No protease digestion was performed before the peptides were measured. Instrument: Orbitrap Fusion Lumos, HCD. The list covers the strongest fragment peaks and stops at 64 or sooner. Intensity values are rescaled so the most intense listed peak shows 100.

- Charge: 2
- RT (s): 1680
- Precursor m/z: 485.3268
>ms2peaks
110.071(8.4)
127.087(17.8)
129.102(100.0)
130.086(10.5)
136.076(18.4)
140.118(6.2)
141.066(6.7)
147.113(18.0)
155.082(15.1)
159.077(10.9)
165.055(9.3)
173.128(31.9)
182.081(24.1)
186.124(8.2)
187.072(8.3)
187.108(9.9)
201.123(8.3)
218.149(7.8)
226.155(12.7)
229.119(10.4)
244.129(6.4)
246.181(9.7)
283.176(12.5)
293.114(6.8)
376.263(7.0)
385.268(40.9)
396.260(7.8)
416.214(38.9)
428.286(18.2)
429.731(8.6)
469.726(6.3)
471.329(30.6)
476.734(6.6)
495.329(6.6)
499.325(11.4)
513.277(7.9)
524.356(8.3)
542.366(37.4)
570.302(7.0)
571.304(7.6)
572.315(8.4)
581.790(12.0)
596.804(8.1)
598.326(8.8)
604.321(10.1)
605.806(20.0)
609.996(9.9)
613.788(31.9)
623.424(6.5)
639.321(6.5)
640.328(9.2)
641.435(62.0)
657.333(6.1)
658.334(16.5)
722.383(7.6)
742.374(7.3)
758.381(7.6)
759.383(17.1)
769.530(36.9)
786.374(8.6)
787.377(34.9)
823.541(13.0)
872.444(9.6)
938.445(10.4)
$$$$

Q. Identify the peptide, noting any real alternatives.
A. SLKVAPKVK (0.99)

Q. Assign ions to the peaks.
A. 129.102 y1-H2O; 130.086 y1-NH3; 147.113 y1; 173.128 a2; 201.123 b2; 246.181 y2; 385.268 y7^2+; 396.260 int KVAP; 428.286 b4; 471.329 y4; 499.325 b5; 542.366 y5; 641.435 y6; 769.530 y7; 823.541 b8
Another precursor seems to contribute: RTAPSGSEY/2 at m/z 484.23, with 182.081 y1; 513.277 b5; 570.302 b6; 657.333 b7; 786.374 b8